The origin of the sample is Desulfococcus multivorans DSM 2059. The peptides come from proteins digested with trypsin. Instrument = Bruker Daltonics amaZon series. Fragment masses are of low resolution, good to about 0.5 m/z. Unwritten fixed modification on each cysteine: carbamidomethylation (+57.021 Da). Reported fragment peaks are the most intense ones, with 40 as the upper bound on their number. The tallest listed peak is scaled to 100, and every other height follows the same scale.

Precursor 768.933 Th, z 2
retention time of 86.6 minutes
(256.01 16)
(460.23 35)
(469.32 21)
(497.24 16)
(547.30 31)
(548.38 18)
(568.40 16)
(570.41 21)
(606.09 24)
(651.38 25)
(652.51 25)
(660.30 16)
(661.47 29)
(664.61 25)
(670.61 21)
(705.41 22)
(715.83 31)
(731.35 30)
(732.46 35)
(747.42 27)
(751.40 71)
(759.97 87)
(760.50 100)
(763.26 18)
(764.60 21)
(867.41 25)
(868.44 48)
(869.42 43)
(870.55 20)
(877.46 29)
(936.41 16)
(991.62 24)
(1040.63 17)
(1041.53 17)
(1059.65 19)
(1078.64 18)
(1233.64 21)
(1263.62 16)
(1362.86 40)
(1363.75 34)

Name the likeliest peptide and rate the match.
GAVVVAATHALSGVER - high

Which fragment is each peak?
460.23 y4, 547.30 y5, 660.30 y6, 731.35 y7, 868.44 y8, 1040.63 y10, 606.09 y12^2, 497.24 b6, 568.40 b7, 877.46 b10, 1233.64 b14, 1362.86 b15, 651.38 b8-H2O, 1059.65 b12-H2O, 469.32 a6, 759.97 parent-H2O^2, 1363.75 b15 M+1